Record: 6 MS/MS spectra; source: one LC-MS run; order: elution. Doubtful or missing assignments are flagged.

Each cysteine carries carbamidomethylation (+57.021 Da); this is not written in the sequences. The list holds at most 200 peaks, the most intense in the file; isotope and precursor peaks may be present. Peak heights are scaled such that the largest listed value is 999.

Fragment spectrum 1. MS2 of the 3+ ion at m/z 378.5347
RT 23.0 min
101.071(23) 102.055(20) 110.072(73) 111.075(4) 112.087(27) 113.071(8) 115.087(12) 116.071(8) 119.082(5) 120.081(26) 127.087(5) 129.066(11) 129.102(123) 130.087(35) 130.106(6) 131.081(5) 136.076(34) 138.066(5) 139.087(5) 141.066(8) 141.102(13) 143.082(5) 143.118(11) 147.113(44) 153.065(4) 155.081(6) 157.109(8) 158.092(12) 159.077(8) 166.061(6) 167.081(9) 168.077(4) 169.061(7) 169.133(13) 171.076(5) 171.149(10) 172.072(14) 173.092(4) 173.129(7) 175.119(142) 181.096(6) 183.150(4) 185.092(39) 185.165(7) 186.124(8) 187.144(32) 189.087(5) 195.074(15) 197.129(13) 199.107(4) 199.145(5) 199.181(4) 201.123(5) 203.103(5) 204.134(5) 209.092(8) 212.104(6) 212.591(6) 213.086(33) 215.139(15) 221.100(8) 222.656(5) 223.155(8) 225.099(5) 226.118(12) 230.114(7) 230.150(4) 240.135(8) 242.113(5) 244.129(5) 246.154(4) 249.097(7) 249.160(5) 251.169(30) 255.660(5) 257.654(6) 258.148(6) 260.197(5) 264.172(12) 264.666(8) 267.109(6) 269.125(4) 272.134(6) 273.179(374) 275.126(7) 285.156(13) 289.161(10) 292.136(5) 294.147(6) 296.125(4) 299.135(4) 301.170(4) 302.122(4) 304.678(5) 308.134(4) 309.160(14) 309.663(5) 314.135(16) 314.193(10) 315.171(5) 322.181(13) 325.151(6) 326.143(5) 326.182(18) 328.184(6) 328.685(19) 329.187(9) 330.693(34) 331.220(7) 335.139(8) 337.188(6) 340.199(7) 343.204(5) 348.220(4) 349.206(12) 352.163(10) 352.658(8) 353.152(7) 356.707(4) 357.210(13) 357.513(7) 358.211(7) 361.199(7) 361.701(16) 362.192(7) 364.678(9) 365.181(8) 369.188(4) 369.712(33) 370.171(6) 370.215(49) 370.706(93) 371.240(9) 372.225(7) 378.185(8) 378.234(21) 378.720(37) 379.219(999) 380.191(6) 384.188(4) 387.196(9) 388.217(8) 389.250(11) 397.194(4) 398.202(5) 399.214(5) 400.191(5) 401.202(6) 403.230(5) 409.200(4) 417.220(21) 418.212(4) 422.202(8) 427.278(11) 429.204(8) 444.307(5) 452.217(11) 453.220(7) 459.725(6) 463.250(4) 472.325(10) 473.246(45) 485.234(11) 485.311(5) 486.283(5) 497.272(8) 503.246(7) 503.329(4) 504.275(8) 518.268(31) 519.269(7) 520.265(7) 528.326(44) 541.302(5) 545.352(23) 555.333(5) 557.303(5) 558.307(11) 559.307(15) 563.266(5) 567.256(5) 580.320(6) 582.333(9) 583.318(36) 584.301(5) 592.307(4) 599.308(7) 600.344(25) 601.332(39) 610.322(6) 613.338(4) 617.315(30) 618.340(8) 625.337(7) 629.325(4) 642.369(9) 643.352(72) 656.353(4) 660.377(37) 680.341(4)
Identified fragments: -
Best hit: no peptide assigned

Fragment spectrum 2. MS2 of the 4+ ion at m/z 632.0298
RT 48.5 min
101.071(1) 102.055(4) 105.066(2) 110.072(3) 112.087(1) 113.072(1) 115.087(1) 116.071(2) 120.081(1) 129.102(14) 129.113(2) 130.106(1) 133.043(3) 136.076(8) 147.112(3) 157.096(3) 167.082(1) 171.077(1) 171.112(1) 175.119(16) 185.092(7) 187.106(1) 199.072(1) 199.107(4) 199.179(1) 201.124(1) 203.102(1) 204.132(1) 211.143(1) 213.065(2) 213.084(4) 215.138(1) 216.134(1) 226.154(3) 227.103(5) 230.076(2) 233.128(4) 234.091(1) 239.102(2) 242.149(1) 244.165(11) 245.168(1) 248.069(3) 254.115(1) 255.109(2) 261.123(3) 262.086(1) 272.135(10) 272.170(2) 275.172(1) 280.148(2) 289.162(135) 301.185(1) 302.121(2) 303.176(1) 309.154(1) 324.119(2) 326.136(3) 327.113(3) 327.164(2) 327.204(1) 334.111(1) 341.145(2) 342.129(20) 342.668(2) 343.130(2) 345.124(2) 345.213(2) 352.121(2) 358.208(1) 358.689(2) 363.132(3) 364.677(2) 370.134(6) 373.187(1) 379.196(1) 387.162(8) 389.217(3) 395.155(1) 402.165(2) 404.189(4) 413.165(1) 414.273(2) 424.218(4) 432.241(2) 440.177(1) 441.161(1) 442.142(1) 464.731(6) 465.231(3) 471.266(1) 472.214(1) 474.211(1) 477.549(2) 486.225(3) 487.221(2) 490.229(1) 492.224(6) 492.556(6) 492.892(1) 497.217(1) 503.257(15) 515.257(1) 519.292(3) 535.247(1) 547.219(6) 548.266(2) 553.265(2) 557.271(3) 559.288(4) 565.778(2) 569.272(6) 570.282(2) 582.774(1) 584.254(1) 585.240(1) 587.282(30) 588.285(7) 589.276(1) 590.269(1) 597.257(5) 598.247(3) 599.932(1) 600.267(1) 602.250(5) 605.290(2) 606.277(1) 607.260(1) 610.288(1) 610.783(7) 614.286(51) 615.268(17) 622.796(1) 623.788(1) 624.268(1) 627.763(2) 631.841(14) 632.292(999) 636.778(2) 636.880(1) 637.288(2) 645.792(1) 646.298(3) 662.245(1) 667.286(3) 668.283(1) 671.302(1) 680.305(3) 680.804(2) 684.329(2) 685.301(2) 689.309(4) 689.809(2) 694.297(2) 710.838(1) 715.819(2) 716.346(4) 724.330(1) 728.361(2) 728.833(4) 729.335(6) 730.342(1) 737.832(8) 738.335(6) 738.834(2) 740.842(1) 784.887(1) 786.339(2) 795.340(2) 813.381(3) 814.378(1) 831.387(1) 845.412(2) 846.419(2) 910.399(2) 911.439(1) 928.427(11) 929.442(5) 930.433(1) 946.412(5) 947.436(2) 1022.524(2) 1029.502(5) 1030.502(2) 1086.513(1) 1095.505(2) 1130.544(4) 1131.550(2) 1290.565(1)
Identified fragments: -
Best hit: no reliable match

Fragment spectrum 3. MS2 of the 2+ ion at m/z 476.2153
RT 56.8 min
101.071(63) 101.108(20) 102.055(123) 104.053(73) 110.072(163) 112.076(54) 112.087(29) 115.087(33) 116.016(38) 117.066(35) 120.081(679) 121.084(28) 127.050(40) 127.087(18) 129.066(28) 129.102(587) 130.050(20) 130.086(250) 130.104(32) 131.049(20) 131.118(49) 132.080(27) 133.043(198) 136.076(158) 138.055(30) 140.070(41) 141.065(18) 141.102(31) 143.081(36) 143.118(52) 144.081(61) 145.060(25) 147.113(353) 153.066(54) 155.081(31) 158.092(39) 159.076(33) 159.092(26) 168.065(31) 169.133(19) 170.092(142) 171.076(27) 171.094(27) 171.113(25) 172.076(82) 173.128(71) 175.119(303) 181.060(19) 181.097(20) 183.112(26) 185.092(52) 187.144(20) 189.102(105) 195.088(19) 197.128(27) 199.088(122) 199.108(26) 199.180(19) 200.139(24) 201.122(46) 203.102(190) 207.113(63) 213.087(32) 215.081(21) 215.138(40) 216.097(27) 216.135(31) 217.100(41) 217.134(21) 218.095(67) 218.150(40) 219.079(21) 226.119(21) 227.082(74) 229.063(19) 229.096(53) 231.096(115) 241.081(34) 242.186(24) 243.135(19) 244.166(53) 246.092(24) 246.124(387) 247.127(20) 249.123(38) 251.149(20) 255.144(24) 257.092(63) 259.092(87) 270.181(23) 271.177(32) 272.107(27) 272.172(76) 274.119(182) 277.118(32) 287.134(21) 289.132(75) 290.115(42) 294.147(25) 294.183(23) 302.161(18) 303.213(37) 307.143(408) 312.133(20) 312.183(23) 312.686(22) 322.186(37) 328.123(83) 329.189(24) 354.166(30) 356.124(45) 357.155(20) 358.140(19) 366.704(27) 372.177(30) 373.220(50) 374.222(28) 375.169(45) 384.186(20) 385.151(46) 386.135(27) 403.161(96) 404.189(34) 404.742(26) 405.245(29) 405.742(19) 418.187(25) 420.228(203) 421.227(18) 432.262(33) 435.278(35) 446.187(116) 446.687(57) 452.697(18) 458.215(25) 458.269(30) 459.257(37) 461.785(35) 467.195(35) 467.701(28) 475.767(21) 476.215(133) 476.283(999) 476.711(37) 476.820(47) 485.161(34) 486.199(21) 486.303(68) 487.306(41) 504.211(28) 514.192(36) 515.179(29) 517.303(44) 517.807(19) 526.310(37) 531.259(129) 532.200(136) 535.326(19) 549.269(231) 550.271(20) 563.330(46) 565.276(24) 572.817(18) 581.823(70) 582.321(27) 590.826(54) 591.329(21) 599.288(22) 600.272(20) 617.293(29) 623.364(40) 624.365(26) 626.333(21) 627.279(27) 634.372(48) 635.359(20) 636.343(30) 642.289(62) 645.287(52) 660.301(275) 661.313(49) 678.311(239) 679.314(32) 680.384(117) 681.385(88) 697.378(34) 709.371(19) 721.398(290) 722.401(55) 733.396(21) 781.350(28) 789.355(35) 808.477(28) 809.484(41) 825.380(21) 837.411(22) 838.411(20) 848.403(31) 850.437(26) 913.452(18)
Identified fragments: -
Best hit: no peptide assigned
Some peaks fit a peptide that may have been co-isolated: NMEELKGHLTPR (3+), giving y1 175.119, b2 246.092, y2 272.172, y3 373.220, y4 486.303, y5 623.364, y6 680.384, y7 808.477

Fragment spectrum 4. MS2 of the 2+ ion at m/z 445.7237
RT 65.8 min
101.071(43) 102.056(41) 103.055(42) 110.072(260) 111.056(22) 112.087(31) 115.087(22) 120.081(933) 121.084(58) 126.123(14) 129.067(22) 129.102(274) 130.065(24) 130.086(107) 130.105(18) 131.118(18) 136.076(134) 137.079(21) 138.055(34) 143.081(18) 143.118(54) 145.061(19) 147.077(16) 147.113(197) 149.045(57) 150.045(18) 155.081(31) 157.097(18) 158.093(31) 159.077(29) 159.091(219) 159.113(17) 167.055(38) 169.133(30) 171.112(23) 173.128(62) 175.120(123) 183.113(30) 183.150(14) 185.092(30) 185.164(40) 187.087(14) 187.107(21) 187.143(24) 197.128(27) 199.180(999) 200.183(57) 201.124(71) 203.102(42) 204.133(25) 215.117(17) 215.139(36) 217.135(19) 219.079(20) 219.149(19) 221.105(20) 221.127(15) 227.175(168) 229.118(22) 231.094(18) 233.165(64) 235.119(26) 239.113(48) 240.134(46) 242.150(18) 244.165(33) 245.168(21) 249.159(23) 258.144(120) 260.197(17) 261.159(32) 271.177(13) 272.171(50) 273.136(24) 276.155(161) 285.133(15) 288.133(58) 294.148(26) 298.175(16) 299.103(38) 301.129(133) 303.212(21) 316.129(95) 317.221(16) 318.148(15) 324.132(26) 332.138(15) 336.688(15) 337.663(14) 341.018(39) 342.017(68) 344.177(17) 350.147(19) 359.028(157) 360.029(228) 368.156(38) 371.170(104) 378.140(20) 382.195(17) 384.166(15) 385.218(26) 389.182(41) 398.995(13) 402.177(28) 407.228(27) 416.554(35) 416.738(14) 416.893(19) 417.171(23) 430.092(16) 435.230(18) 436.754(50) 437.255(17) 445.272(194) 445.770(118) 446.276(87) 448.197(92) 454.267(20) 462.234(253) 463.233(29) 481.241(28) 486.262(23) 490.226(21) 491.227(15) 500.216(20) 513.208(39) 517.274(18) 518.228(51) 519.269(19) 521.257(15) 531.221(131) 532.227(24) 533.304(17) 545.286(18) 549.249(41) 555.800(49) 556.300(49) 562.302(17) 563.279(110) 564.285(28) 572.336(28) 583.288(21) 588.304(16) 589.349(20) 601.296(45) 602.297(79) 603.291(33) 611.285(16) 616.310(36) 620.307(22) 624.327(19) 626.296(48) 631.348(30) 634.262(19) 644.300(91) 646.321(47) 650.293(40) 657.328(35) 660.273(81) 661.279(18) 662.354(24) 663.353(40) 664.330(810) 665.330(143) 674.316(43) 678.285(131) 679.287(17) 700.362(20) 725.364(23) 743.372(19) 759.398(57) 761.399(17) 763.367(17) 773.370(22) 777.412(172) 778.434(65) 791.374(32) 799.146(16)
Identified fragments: -
Best hit: no confident match

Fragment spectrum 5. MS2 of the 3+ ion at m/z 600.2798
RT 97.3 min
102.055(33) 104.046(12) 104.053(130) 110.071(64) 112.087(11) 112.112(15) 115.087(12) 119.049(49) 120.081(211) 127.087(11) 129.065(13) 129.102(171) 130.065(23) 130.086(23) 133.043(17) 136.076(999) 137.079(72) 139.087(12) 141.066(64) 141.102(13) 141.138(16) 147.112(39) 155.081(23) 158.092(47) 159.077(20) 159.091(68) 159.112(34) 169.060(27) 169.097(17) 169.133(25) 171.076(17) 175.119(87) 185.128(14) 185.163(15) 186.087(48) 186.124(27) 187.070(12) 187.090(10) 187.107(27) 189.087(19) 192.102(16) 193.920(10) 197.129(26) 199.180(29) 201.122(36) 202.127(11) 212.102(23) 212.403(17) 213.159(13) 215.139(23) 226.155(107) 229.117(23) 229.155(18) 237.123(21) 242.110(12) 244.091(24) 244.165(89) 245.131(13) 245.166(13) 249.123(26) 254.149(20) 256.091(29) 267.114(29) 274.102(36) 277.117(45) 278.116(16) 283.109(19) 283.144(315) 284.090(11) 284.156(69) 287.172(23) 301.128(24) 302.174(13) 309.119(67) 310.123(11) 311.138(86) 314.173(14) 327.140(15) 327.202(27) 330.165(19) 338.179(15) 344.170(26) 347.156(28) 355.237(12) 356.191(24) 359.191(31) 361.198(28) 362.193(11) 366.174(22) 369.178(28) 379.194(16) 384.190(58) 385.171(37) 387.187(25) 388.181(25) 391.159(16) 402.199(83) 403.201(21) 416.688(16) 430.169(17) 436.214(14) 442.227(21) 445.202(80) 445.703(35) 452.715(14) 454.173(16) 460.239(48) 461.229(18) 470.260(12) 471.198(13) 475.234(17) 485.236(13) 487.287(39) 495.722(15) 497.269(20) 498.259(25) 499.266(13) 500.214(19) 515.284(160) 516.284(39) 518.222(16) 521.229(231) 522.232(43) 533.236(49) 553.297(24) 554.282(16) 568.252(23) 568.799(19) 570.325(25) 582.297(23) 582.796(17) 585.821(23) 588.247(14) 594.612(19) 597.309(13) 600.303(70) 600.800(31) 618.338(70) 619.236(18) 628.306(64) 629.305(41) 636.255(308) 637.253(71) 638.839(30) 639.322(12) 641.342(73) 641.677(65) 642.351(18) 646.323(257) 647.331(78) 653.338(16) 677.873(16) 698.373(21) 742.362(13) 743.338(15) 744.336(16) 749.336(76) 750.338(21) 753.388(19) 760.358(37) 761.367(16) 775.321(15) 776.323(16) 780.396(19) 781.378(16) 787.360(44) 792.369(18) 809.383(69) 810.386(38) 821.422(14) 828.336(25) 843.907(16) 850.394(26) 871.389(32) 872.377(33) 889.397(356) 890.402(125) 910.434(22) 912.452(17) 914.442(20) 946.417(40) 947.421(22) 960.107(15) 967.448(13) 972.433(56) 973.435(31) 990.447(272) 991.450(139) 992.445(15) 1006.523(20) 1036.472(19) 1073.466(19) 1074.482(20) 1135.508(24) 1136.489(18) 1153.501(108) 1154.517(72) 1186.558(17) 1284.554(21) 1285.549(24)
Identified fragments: -
Best hit: no reliable match

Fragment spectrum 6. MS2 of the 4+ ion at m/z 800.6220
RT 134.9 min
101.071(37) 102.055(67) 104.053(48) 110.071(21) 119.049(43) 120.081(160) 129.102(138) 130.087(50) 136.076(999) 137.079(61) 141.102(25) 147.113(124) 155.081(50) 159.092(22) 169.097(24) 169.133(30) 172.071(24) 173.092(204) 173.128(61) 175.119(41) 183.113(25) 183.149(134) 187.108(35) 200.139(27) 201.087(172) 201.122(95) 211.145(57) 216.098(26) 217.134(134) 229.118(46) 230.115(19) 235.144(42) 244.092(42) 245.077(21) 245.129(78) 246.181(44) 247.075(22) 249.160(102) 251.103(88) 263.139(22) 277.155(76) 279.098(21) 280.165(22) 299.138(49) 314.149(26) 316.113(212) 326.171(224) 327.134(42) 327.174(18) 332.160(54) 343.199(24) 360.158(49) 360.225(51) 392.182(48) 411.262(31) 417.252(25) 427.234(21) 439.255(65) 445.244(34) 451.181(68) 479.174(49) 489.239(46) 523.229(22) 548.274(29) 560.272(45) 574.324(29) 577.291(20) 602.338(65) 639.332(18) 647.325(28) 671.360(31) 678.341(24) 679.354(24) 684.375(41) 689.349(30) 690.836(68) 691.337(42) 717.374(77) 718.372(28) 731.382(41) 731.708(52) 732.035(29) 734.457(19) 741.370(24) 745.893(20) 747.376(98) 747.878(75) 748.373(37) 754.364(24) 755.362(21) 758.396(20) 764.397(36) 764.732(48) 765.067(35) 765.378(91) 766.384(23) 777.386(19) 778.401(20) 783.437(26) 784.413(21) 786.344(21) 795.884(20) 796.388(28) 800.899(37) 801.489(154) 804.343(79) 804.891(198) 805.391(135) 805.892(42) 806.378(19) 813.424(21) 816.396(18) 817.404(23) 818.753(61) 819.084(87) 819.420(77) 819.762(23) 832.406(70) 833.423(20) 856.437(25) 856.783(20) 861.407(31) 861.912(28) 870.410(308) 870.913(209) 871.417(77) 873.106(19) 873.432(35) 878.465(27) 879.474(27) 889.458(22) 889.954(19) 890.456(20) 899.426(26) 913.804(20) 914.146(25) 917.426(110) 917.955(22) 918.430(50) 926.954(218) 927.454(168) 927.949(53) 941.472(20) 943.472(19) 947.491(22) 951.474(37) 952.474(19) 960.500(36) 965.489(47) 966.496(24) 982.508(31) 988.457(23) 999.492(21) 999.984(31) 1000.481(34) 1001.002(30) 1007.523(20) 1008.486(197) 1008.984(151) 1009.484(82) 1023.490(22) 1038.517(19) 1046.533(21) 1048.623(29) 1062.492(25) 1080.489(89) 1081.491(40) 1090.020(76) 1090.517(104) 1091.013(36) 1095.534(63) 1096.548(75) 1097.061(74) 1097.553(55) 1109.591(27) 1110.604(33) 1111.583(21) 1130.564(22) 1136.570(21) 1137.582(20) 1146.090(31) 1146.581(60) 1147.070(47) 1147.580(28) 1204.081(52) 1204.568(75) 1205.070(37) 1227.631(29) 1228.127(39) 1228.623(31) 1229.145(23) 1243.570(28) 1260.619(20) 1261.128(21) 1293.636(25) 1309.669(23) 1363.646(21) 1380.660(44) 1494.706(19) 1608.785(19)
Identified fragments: -
Best hit: no confident match

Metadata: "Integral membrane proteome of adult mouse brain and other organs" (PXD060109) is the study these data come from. The sample originates from Mus musculus. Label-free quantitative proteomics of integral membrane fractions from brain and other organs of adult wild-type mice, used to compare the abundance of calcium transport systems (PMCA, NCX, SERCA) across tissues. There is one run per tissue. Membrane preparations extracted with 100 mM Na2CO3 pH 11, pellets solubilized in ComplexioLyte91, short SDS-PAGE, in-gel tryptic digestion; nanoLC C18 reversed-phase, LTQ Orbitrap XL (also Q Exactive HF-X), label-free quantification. The sample: genotype: wild type; material: intestine; extract: integral membrane fraction (carbonate-extracted); time: adult. Protease for the digest: trypsin.